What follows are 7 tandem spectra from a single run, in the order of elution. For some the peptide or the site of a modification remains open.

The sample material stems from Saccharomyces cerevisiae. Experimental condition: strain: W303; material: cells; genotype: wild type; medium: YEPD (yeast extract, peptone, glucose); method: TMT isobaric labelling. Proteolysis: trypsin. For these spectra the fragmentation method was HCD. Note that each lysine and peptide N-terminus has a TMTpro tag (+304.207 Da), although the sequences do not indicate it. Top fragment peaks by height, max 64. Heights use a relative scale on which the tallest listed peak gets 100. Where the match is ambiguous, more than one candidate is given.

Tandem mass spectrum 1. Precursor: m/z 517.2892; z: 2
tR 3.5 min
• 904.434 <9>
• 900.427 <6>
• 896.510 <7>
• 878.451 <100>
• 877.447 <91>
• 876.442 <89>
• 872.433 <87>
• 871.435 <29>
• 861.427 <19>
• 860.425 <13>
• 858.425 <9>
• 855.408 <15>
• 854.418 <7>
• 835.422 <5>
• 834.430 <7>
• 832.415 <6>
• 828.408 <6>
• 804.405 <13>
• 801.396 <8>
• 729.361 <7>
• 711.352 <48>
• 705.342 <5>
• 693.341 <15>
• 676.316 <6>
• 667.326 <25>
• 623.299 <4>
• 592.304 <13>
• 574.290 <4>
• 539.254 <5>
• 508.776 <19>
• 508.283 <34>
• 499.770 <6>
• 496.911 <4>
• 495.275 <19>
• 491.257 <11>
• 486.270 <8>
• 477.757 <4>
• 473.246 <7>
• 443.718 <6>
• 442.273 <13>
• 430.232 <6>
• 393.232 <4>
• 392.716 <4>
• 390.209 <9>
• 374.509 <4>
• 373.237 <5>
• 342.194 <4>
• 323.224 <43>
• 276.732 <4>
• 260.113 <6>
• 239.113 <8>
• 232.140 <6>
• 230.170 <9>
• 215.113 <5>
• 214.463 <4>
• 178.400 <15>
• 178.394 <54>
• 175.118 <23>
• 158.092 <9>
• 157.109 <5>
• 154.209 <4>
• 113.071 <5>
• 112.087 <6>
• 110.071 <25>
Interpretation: HTTGTGR
Reliability: 75%
Close rivals: none close
Assigned peaks:
| m/z | ion |
|---|---|
| 508.283 | parent-H2O++ |
| 110.071 | H immonium |
| 175.118 | y1+ |
| 508.776 | parent-NH3++ |
| 442.273 | b1+ |
| 592.304 | y6+ |
| 491.257 | y5+ |
| 158.092 | y1-NH3+ |
| 390.209 | y4+ |
| 473.246 | y5-H2O+ |
| 430.232 | b6++ |
| 112.087 | R-NH3 immonium |
| 232.140 | y2+ |
| 215.113 | y2-NH3+ |
| 157.109 | y1-H2O+ |
| 342.194 | b4-H2O++ |
| 392.716 | b5-H2O++ |
| 574.290 | y6-H2O+ |

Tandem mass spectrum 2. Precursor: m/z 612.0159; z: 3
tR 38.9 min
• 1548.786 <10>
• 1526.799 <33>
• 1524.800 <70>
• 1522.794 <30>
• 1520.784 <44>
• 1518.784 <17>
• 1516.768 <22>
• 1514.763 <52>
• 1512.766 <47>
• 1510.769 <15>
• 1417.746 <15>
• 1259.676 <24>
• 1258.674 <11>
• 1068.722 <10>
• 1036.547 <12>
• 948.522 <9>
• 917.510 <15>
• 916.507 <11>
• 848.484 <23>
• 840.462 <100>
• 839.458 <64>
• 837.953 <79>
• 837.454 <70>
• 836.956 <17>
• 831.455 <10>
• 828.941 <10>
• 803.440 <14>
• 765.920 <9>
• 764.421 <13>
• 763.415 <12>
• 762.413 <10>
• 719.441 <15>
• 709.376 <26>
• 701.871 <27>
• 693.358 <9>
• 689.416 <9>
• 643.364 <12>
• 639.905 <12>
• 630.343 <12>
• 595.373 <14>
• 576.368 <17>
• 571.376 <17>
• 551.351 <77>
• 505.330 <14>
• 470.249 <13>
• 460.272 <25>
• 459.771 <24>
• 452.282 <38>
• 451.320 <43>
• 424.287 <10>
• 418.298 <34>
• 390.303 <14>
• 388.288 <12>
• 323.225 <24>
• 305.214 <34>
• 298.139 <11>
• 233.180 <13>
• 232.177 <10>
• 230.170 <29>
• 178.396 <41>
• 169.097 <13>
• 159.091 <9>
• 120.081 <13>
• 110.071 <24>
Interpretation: not identified

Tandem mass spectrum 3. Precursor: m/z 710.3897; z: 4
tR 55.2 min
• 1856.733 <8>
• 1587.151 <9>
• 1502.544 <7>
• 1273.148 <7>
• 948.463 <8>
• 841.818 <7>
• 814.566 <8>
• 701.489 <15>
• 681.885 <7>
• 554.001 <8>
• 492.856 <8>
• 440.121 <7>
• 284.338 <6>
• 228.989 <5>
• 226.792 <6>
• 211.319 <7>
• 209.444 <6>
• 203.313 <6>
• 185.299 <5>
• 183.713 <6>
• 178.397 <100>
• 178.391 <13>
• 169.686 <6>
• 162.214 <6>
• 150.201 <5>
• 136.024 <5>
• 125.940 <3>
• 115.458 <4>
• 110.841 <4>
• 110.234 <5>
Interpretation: no peptide assigned

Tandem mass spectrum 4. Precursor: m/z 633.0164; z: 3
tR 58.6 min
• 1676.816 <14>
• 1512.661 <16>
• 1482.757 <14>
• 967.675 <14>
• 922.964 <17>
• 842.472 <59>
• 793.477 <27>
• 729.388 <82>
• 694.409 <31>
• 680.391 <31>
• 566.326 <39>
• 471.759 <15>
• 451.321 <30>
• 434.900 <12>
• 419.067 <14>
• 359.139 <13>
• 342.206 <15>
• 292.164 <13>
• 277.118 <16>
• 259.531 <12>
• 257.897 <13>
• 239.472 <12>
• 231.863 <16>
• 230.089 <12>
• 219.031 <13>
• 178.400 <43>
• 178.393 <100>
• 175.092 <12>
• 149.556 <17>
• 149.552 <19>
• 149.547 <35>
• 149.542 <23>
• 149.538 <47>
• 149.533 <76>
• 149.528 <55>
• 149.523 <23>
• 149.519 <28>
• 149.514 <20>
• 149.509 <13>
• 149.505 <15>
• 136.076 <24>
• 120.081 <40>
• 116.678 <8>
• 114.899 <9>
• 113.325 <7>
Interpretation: no confident match

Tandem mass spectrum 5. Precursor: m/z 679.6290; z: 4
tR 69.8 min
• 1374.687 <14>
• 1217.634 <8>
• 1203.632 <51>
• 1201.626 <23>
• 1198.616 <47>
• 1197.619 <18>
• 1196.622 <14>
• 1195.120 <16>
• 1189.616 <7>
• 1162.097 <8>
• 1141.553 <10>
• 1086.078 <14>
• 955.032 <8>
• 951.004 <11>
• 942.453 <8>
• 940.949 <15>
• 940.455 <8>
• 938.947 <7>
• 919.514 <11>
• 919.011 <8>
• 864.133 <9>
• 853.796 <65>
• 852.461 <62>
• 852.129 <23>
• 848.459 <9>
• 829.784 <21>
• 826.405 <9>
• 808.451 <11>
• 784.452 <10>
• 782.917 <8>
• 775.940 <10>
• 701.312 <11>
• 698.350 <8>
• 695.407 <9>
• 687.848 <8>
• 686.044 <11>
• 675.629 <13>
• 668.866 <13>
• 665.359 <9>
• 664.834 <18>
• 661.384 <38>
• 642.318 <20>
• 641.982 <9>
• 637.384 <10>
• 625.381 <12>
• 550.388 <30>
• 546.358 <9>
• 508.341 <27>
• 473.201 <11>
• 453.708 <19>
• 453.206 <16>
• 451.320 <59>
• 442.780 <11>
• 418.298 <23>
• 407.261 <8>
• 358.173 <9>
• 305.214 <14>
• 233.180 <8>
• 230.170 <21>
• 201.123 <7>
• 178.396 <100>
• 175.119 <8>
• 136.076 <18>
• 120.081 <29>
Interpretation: unknown

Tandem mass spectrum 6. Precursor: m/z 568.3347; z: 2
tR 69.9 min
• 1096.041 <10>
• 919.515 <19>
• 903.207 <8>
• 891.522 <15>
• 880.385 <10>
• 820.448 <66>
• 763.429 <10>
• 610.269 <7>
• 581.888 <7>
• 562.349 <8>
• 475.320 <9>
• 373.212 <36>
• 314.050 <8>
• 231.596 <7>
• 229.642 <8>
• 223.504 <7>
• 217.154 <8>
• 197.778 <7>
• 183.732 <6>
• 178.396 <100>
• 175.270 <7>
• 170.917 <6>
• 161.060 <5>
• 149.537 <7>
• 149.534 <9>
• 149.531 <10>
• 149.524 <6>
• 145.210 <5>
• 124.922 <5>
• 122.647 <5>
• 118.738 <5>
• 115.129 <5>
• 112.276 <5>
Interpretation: VASNSGVVV
Reliability: 70%
Close rivals: none close
Assigned peaks:
| m/z | ion |
|---|---|
| 820.448 | b6+ |
| 919.515 | b7+ |
| 891.522 | a7+ |
| 763.429 | b5+ |
| 475.320 | b2+ |
| 562.349 | b3+ |
| 217.154 | y2+ |

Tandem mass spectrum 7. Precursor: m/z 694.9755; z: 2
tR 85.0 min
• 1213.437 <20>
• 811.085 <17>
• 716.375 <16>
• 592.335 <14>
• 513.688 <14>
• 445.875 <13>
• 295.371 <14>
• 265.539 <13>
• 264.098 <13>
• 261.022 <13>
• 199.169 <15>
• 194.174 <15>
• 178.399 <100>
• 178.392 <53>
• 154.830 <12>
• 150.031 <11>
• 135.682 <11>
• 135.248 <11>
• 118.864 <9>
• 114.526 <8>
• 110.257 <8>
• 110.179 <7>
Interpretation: no peptide assigned